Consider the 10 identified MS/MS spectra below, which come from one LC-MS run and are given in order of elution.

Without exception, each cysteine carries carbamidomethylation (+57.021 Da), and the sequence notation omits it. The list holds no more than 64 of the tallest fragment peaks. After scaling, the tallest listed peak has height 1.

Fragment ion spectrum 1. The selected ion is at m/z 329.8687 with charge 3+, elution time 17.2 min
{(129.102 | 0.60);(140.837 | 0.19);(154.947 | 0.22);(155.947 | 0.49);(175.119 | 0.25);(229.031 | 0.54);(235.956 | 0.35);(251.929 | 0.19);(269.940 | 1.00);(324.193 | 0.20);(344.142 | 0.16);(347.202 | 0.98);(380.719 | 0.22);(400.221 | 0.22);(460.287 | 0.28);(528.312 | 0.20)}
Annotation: y1 +R at 175.119; y3 +AT at 347.202; y4 +I at 460.287; y7^2+ +GDK at 380.719; b4 at 400.221; b5 +K at 528.312; parent-NH3^3+ at 324.193
Shortlist: {"KVGDKIATR": "99%"}
Explained intensity: 39% | Protein's organism: Homo sapiens

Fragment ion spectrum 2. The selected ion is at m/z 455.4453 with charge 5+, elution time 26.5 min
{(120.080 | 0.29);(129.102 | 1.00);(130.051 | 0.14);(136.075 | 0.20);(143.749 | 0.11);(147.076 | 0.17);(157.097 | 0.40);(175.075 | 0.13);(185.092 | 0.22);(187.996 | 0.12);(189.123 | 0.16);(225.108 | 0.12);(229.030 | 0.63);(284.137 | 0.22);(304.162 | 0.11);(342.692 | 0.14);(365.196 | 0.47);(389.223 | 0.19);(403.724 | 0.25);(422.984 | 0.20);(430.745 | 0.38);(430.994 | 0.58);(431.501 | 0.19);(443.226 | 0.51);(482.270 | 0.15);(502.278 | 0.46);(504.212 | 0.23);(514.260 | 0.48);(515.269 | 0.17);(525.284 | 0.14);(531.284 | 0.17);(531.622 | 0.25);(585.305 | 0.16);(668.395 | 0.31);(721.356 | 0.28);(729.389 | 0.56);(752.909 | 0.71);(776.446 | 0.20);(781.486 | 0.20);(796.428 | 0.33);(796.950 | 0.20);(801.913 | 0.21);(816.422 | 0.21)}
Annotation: y2 +ER at 304.162; y6 at 729.389; y6^2+ at 365.196; y7 +S at 816.422; y14^2+ at 752.909; y14^3+ at 502.278; y15^2+ +S at 796.428; y15^3+ at 531.284; b4 at 443.226; b5 +A at 514.260; b6 +A at 585.305; y15^3+ isotope at 531.622
Shortlist: {"KENAAAPSPVRAPAPSPAKEER": "90%"}
Explained intensity: 36% | Protein's organism: Homo sapiens

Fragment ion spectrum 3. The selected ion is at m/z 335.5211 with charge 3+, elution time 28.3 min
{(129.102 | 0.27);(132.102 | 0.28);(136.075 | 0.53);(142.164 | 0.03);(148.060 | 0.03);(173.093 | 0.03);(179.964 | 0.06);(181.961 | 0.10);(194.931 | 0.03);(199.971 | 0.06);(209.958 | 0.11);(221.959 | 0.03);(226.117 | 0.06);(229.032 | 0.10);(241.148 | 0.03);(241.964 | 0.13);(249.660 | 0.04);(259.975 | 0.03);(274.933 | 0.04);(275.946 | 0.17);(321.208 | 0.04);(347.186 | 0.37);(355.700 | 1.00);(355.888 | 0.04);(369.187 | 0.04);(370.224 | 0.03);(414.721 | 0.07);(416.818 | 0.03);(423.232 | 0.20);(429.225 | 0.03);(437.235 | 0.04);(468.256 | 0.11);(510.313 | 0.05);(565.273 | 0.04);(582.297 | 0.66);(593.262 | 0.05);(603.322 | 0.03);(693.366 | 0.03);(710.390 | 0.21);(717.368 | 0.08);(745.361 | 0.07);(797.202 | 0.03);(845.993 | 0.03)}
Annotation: y1 +L at 132.102; b4^2+ at 249.660; b6 +PD at 710.390; b6^2+ at 355.700; b7^2+ +Y at 437.235; b2-NH3 at 226.117; b4-NH3^2+ at 241.148; b6-NH3 at 693.366; b6-NH3^2+ at 347.186; int(RPD) at 369.187; int(VRPD) at 468.256; Imm-Y at 136.075
Shortlist: {"KNVRPDYL": "90%"}
Explained intensity: 50% | Protein's organism: Homo sapiens

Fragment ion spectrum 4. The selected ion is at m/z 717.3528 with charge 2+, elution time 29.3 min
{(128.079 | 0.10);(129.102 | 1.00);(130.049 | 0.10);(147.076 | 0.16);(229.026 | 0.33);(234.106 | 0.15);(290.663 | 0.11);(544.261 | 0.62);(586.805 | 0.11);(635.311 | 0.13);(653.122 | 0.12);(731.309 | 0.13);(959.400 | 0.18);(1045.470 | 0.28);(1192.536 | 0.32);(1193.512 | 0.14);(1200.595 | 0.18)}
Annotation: y1 +Q at 147.076; y2 +S at 234.106; y10 at 1045.470; y11 +F at 1192.536; b10^2+ at 544.261; b11 +L at 1200.595; y1-NH3 at 130.049; b12-H2O^2+ at 635.311
Shortlist: {"KIFSGSSHQDLSQ": "90%"}
Explained intensity: 47%

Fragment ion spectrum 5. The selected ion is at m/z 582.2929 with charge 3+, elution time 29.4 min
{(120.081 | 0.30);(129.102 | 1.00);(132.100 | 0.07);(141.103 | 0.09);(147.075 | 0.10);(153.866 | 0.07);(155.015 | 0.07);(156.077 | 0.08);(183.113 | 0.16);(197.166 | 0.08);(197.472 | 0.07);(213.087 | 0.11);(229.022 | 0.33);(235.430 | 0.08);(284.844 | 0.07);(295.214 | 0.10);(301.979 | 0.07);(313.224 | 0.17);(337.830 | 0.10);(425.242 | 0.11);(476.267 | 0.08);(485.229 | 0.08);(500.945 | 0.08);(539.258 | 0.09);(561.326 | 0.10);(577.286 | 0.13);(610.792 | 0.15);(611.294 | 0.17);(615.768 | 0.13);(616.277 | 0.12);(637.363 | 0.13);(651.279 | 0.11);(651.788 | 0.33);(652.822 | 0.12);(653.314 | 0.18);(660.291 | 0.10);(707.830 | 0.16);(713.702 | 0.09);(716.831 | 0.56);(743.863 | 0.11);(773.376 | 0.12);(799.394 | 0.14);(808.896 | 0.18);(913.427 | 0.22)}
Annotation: y1 +L at 132.100; y5 at 561.326; y11^2+ at 610.792; y13^2+ +PD at 716.831; y14^2+ +L at 773.376; y15^2+ +A at 808.896; b3 +KAL at 313.224; b9 at 913.427; y13-H2O^2+ at 707.830; b2-NH3 at 183.113; b3-H2O at 295.214; y11^2+ isotope at 611.294
Shortlist: {"KALPDSGEDRDTKEAL": "90%"}
Explained intensity: 31% | Protein's organism: Homo sapiens

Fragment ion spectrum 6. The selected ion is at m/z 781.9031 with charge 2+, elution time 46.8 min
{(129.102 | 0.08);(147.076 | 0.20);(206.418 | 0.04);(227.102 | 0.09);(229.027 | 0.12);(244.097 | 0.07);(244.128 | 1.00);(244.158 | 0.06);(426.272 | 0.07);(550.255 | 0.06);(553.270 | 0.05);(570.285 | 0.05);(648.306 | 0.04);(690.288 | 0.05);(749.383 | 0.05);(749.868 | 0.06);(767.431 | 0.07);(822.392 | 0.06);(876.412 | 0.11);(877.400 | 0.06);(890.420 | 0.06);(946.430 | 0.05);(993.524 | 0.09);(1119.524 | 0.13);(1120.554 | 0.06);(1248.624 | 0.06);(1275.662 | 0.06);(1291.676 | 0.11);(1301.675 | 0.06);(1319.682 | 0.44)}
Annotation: y1 +Q at 147.076; y2 +P at 244.128; y6 at 570.285; y11 at 1119.524; b7 at 767.431; b9 +PE at 993.524; b12 +PTG at 1248.624; b13 +A at 1319.682; y2-NH3 at 227.102; b4-H2O at 426.272; b13-H2O at 1301.675; a13 at 1291.676
Shortlist: {"KTITPPEPEPTGAPQ": "90%"}
Explained intensity: 68% | Protein's organism: Homo sapiens

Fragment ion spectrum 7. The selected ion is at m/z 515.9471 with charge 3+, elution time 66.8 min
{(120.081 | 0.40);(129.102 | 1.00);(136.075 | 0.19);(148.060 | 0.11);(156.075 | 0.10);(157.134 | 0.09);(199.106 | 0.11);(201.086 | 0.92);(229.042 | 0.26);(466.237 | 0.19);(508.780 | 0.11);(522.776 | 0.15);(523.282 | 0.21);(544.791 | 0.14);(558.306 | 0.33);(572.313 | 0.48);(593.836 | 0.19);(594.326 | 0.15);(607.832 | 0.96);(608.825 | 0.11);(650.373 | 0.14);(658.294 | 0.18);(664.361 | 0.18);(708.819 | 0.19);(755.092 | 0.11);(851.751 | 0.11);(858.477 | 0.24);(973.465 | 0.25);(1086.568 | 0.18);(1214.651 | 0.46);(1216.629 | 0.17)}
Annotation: b8^2+ at 466.237; b9^2+ +L at 522.776; b10^2+ +V at 572.313; b11 +A at 1214.651; b11^2+ at 607.832; b12^2+ +I at 664.361; y2-H2O at 201.086
Shortlist: {"KLTGMERDLVAIEA": "90%"}
Explained intensity: 40% | Protein's organism: Homo sapiens

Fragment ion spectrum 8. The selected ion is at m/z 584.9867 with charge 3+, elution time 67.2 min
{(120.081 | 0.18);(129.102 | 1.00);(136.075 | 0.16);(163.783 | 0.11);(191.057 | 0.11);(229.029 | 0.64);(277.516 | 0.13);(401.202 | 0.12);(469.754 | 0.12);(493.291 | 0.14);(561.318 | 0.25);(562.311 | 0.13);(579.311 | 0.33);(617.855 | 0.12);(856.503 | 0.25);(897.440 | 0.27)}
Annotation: y7 at 897.440; y9^2+ +LI at 562.311; b8 at 856.503; b10^2+ +HQ at 561.318; b11^2+ +L at 617.855; parent-NH3^3+ at 579.311; int(GELT) at 401.202
Shortlist: {"KGELTTLIHQLQEKD": "90%"}
Explained intensity: 36% | Protein's organism: Homo sapiens

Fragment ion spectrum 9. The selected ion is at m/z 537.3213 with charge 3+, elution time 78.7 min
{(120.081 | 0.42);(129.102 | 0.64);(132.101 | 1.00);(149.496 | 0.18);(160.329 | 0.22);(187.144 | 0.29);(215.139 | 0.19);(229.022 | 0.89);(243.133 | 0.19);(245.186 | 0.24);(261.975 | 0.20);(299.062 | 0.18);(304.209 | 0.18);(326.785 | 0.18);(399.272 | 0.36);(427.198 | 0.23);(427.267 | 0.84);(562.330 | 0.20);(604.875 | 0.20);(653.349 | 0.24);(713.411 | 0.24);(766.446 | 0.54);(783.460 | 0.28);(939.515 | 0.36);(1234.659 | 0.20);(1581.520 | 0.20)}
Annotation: y1 +L at 132.101; y2 +I at 245.186; b4 at 427.267; b6 +PE at 653.349; b7 +I at 766.446; b10^2+ +KQT at 562.330; a4 at 399.272
Shortlist: {"KGQIPEIKQTLEIL": "90%"}
Explained intensity: 38% | Protein's organism: Homo sapiens

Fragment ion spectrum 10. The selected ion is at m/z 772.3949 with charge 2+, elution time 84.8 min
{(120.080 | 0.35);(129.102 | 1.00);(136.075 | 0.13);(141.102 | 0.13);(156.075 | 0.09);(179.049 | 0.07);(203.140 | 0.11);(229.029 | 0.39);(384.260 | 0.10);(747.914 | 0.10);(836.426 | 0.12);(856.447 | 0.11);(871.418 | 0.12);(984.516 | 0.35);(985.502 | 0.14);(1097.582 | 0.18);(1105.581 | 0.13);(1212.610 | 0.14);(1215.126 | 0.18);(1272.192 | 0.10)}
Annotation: y2 +AL at 203.140; b9 at 871.418; b10 +L at 984.516; b11 +L at 1097.582; b12 +D at 1212.610
Shortlist: {"KSDAPTGDVLLDEAL": "90%"}
Explained intensity: 22% | Protein's organism: Homo sapiens

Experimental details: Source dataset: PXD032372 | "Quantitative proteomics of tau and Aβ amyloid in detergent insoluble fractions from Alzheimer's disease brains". The sample was sourced from Homo sapiens. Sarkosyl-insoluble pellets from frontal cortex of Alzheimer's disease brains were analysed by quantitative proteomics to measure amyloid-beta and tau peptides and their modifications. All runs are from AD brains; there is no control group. Conditions of this sample: material: frontal cortex; clinical group: Alzheimer's disease. Proteolysis: Lys-N. Fragmentation by HCD; spectra measured on Orbitrap Eclipse.